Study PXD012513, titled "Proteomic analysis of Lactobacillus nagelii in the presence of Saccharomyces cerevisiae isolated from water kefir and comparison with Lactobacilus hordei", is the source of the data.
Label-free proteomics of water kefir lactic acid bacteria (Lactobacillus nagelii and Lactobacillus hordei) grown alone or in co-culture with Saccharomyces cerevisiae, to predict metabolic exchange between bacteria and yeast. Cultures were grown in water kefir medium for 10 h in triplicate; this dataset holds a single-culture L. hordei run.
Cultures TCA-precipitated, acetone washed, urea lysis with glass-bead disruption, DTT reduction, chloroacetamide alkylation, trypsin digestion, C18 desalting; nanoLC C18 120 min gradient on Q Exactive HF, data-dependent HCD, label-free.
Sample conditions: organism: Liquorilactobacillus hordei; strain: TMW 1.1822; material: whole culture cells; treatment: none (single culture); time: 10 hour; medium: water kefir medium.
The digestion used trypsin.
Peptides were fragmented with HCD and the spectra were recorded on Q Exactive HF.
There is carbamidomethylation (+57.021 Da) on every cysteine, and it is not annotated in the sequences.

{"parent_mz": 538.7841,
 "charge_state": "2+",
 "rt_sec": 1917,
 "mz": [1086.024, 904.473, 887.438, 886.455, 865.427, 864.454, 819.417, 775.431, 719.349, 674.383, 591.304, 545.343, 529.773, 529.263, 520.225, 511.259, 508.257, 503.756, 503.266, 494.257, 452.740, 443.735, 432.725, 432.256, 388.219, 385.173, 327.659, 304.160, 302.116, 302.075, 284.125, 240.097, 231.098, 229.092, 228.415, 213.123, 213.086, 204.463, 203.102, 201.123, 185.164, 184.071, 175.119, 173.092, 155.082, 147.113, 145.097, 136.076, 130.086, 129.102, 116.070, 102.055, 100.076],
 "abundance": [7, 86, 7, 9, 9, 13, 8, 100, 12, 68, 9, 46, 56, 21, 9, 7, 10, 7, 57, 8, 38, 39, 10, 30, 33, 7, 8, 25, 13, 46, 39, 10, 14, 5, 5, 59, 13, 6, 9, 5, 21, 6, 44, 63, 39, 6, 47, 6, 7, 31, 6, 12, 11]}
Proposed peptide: ATETELKER
Assignment confidence: 99%
Could also be: n/a
PTMs: none
Calculated mass: 1075.5510 Da
Error: +2.5 ppm
Explained intensity: 70%
Observed mass: 1075.554 Da
Peptide ends: one end was not made by the enzyme
Residues whose order the peaks leave open: none
Peak labels:
102.055,imm. E
145.097,a2
155.082,b2-H2O
173.092,b2
175.119,y1
203.102,internal TE-CO
213.086,internal TE-H2O
231.098,internal TE
284.125,b3-H2O
304.160,y2
385.173,b4-H2O
388.219,y6++
432.256,y3
443.735,y7-H2O++
452.740,y7++
494.257,y8-H2O++
503.266,y8++
529.773,precursor-H2O++
545.343,y4
674.383,y5
775.431,y6
886.455,y7-H2O
904.473,y7